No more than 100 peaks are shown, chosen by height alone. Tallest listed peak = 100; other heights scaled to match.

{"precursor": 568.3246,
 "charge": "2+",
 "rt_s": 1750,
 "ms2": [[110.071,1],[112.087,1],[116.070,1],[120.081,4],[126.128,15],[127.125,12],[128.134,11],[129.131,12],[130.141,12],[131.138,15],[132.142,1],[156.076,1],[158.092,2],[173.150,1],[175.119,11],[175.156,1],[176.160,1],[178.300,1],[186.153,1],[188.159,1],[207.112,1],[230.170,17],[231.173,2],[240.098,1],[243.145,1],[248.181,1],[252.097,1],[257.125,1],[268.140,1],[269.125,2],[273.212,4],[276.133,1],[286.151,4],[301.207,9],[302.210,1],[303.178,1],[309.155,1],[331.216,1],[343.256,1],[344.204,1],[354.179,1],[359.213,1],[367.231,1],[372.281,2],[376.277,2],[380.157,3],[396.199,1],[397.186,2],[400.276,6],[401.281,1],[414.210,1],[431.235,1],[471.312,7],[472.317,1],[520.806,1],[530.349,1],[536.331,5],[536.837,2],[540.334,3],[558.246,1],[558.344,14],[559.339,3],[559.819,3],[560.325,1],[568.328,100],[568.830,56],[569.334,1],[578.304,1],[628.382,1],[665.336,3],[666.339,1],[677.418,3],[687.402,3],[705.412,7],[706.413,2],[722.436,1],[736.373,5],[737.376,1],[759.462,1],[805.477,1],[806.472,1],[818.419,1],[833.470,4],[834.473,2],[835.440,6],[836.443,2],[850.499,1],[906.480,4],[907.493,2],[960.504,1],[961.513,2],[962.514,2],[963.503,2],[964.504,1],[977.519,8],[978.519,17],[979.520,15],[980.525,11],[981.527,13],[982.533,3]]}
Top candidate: [+229.1629]-AVASFQQR - confident, 99%
Modifications: a TMT 6/10/11-plex tag on the N-terminus | Molecular formula: C47[13C]4H83N14[15N]O14 | Precursor error: -0.2 ppm | Matched intensity: 74% | Backbone bonds with an ion: 7 of 7 | Protein: ATP-dependent RNA helicase DDX54 (Ddx54, Q8K4L0) | Species: Mus musculus
Peak assignments:
- parent++, 568.33
- parent++ isotope, 568.83
- cleaved tag, 230.17
- reporter ion, 131.14
- reporter ion, 126.13
- b4, 558.34
- reporter ion, 130.14
- reporter ion, 127.13
- reporter ion, 129.13
- reporter ion, 128.13
- y1, 175.12
- b1, 301.21
- b5, 705.41
- b3, 471.31
- b2, 400.28
- y7, 835.44
- y6, 736.37
- a1, 273.21
- b6, 833.47
- y2-NH3, 286.15
- Imm-F, 120.08
- b4-H2O, 540.33
- a5, 677.42
- b5-H2O, 687.40
- y5, 665.34
- y1-NH3, 158.09
- a2, 372.28
- y7 isotope, 836.44
- b5 isotope, 706.41
- b6 isotope, 834.47
- cleaved tag isotope, 231.17
- a6, 805.48
- y2, 303.18
- y6 isotope, 737.38
- int FQ, 276.13
- parent++ 2nd isotope, 569.33
- y4, 578.30
- b3 isotope, 472.32
- y3, 431.24
- y3-NH3, 414.21
- Imm-R-NH3, 112.09
- a4, 530.35
- int QQ, 257.13
- y5 isotope, 666.34
- b1 isotope, 302.21
- y7-NH3, 818.42
- b2 isotope, 401.28
- reporter ion isotope, 132.14

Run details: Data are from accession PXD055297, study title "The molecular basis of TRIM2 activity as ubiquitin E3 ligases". Species listed for the study: Homo sapiens and Mus musculus. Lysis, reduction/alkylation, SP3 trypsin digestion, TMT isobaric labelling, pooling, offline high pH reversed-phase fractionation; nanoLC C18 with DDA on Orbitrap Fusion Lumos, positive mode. The sample: method: TMT isobaric labelling, high pH reversed-phase fractionation, nanoLC-MS/MS DDA; fraction: fraction 10. Cleavage enzyme: trypsin. Fragmentation: HCD.